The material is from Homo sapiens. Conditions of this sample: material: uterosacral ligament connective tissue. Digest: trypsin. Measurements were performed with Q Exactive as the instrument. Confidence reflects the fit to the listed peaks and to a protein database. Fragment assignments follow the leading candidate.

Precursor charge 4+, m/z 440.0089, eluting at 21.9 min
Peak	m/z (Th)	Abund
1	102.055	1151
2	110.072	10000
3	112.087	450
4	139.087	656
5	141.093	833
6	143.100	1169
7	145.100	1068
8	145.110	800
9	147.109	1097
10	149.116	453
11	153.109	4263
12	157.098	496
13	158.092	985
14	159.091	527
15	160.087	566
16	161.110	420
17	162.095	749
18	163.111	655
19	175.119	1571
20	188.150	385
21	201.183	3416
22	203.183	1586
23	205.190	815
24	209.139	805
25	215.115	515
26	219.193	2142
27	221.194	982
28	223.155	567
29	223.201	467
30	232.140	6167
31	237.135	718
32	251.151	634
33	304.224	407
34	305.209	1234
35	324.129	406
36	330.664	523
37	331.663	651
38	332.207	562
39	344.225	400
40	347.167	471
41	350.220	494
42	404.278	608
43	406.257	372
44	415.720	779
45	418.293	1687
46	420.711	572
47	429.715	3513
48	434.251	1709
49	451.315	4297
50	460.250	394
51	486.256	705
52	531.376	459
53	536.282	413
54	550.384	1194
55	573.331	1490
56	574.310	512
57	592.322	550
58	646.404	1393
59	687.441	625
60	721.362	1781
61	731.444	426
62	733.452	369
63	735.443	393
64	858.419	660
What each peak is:
ion	m/z
y1	451.315
y2	550.384
y3	687.441
y3^2	344.225
b1	434.251
b3	592.322
b4	721.362
b5	858.419
b5^2	429.715
b6^2	486.256
b3-18	574.310
b5-18^2	420.711
a1	406.257
int(GEH)	324.129
immonium E	102.055
immonium H	110.072
tag ion	305.209
Sequence: [+304.2054]-ETGEHLVHVK[+304.2054]
P(correct): 99%
Chemical formula: C64[13C]14H129N21[15N]2O22 | Monoisotopic mass: 1756.0093 Da | Error: -1.6 ppm | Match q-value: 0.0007 | Protein's organism: Homo sapiens | Measured neutral mass: 1756.006 Da